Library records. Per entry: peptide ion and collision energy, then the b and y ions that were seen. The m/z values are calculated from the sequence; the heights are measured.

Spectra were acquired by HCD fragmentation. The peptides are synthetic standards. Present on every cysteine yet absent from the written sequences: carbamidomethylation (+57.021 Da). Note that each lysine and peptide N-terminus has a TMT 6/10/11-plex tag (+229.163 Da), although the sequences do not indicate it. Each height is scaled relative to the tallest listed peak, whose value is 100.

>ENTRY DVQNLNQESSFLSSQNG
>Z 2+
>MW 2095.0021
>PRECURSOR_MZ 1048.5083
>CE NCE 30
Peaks
(1604.812, 36) [b12]
(1491.728, 46) [b11]
(1344.659, 27) [b10]
(1257.627, 22) [b9]
(1170.595, 58) [b8]
(1041.553, 93) [b7]
(913.494, 52) [b6]
(799.451, 100) [b5]
(686.367, 53) [b4]
(605.289, 19) [y6]
(572.324, 57) [b3]
(444.266, 24) [b2]
(405.173, 33) [y4]
(345.197, 57) [b1]
(318.141, 28) [y3]
(190.082, 30) [y2]
//

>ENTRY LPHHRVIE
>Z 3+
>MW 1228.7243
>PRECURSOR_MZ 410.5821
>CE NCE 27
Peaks
(790.432, 12) [y6]
(653.373, 91) [y5]
(577.366, 40) [b3]
(541.843, 34) [b7^2+]
(516.314, 27) [y4]
(485.301, 33) [b6^2+]
(444.246, 11) [y7^2+]
(440.307, 44) [b2]
(435.767, 30) [b5^2+]
(343.254, 83) [b1]
(327.190, 100) [y5^2+]
(289.187, 28) [b3^2+]
(148.060, 32) [y1]
//

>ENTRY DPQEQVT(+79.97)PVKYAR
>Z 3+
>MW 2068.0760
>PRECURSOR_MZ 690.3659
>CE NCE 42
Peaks
(962.598, 12) [y6]
(926.478, 3) [b6]
(865.546, 1) [y5]
(827.410, 14) [b5]
(766.477, 3) [y4]
(699.351, 24) [b4]
(572.310, 1) [y7^2+]
(570.308, 27) [b3]
(481.803, 49) [y6^2+]
(442.250, 10) [b2]
(433.276, 1) [y5^2+]
(409.219, 8) [y3]
(383.742, 5) [y4^2+]
(345.197, 100) [b1]
(246.156, 6) [y2]
(175.119, 33) [y1]
//

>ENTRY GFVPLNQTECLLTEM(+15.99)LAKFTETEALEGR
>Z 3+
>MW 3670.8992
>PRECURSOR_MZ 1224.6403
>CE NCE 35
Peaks
(1693.932, 3) [y13]
(1601.856, 3) [b12]
(1580.848, 5) [y12]
(1570.296, 5) [y25^2+]
(1509.811, 5) [y11]
(1488.772, 4) [b11]
(1375.688, 5) [b10]
(1260.684, 3) [b18^2+]
(1215.657, 14) [b9]
(1152.553, 20) [y10]
(1092.575, 2) [y17^2+]
(1086.615, 5) [b8]
(1036.033, 4) [y16^2+]
(1005.485, 13) [y9]
(985.567, 13) [b7]
(920.987, 2) [y14^2+]
(904.437, 7) [y8]
(857.508, 15) [b6]
(847.470, 7) [y13^2+]
(790.928, 7) [y12^2+]
(775.394, 12) [y7]
(755.409, 7) [y11^2+]
(743.465, 14) [b5]
(674.347, 5) [y6]
(630.381, 3) [b4]
(545.304, 14) [y5]
(533.328, 100) [b3]
(474.267, 3) [y4]
(434.260, 54) [b2]
(361.183, 4) [y3]
(287.192, 8) [b1]
(232.140, 19) [y2]
(175.119, 7) [y1]
//

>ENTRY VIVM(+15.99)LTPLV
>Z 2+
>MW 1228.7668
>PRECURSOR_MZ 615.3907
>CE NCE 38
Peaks
(902.558, 39) [b6]
(801.511, 44) [b5]
(688.427, 90) [b4]
(541.391, 100) [b3]
(442.323, 51) [b2]
(429.271, 5) [y4]
(329.239, 34) [b1]
(328.223, 70) [y3]
(231.170, 30) [y2]
(118.086, 2) [y1]
//

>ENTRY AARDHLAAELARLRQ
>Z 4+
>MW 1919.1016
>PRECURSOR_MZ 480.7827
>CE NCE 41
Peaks
(810.458, 4) [y14^2+]
(696.889, 3) [y12^2+]
(674.880, 8) [b11^2+]
(643.372, 8) [b4]
(639.375, 33) [y11^2+]
(582.820, 92) [b9^2+]
(570.846, 33) [y10^2+]
(540.641, 8) [y14^3+]
(539.984, 13) [b13^3+]
(528.346, 4) [b3]
(518.298, 64) [b8^2+]
(514.304, 45) [y9^2+]
(502.290, 13) [b12^3+]
(482.780, 65) [b7^2+]
(478.785, 11) [y8^2+]
(447.261, 43) [b6^2+]
(443.267, 3) [y7^2+]
(416.262, 17) [y3]
(390.719, 83) [b5^2+]
(388.882, 4) [b9^3+]
(378.746, 36) [y6^2+]
(372.244, 15) [b2]
(322.190, 100) [b4^2+]
(303.178, 5) [y2]
(301.207, 13) [b1]
(298.510, 9) [b6^3+]
(264.676, 21) [b3^2+]
(260.815, 5) [b5^3+]
(215.138, 3) [y5^3+]
(147.076, 16) [y1]
//

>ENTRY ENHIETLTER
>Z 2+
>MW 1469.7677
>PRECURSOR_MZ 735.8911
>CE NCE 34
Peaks
(1296.663, 41) [b9]
(1167.621, 7) [b8]
(1112.569, 50) [y9]
(1066.573, 15) [b7]
(998.527, 31) [y8]
(953.489, 20) [b6]
(861.468, 44) [y7]
(852.441, 58) [b5]
(748.384, 43) [y6]
(723.399, 50) [b4]
(648.835, 9) [b9^2+]
(619.341, 57) [y5]
(610.315, 72) [b3]
(584.314, 10) [b8^2+]
(556.788, 8) [y9^2+]
(533.790, 15) [b7^2+]
(518.293, 12) [y4]
(499.767, 5) [y8^2+]
(477.248, 54) [b6^2+]
(473.256, 45) [b2]
(426.724, 29) [b5^2+]
(405.209, 10) [y3]
(359.213, 58) [b1]
(304.162, 12) [y2]
(175.119, 100) [y1]
//

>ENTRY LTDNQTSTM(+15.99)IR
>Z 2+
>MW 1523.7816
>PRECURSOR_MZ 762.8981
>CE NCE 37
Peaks
(1237.593, 4) [b9]
(1182.542, 6) [y10]
(1090.558, 10) [b8]
(1081.494, 3) [y9]
(989.510, 12) [b7]
(966.467, 11) [y8]
(902.478, 100) [b6]
(801.430, 22) [b5]
(724.366, 3) [y6]
(673.372, 16) [b4]
(559.329, 95) [b3]
(444.302, 11) [b2]
(343.254, 44) [b1]
(288.203, 11) [y2]
(175.119, 54) [y1]
//

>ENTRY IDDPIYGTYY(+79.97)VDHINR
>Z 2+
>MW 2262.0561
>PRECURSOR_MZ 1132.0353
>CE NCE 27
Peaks
(1920.816, 1) [y15]
(1724.766, 9) [b12]
(1690.762, 27) [y13]
(1480.626, 4) [y11]
(1317.562, 6) [y10]
(1260.541, 1) [y9]
(1159.493, 1) [y8]
(1104.578, 2) [b8]
(1044.979, 2) [b15^2+]
(1003.530, 1) [b7]
(996.430, 1) [y7]
(946.508, 7) [b6]
(845.885, 1) [y13^2+]
(783.445, 7) [b5]
(753.400, 1) [y6]
(654.332, 3) [y5]
(573.308, 100) [b3]
(539.305, 43) [y4]
(458.281, 24) [b2]
(402.246, 3) [y3]
(343.254, 7) [b1]
(289.162, 4) [y2]
(175.119, 4) [y1]
//